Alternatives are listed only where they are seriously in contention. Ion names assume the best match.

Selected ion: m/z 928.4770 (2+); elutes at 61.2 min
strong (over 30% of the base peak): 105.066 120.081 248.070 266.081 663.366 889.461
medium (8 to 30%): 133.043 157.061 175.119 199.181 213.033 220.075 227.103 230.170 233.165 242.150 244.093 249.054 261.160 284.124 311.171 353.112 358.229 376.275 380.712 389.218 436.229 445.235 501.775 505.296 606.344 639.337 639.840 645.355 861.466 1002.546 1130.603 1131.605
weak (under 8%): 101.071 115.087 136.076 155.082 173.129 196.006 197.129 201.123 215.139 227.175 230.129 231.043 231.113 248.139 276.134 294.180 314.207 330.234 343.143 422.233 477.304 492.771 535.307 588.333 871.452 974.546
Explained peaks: 266.081 is y2 +C(cam)S; 353.112 is y3 +S; 358.229 is b1 +(tmt)-Q; 505.296 is b2 +F; 606.344 is b3 +T; 663.366 is b4 +G; 889.461 is b6 +PE; 1002.546 is b7 +I; 1130.603 is b8 +Q; 248.070 is y2-H2O; 588.333 is b3-H2O; 645.355 is b4-H2O; 871.452 is b6-H2O; 330.234 is a1; 477.304 is a2; 861.466 is a6; 974.546 is a7; 155.082 is int(GP); 173.129 is int(LS-CO); 199.181 is int(LL-CO); 201.123 is int(LS); 227.103 is int(PE); 227.175 is int(LL); 233.165 is int(FL-CO); 242.150 is int(IQ); 248.139 is int(QF-CO); 261.160 is int(FL); 276.134 is int(QF); 284.124 is int(GPE); 314.207 is int(LLS); 389.218 is int(IQF); 101.071 is imm. Q; 120.081 is imm. F; 133.043 is imm. C(cam); 230.170 is whole tag; 1131.605 is b8 isotope
Peptide: (tmt)-QFTGPEIQFLLSC(cam)S
Confidence: very high, 99%
Alternatives: none
Monoisotopic mass: 1854.9389 Da; Precursor mass error: +0.3 ppm; Source protein: Ryanodine receptor 1 (Ryr1, E9PZQ0); Taxon: Mus musculus; Precursor neutral mass: 1854.939 Da; Specificity: one end was not made by the enzyme; Stretches of unproven order: P5-E6, F9-L11, C13-S14

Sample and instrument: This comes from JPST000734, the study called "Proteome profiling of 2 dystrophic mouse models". Sample from Mus musculus. Sample conditions: strain: C57BL/6 background; material: tibialis anterior muscle; health: mixed: healthy and Duchenne muscular dystrophy models; time: 16 weeks of age; multiplexed genotypes: wild type, mdx, mdx52 (3 mice each); fraction: IEF fraction 10. Digestion protease: trypsin. Mass spectrometer: Q Exactive. Fragmentation method: HCD.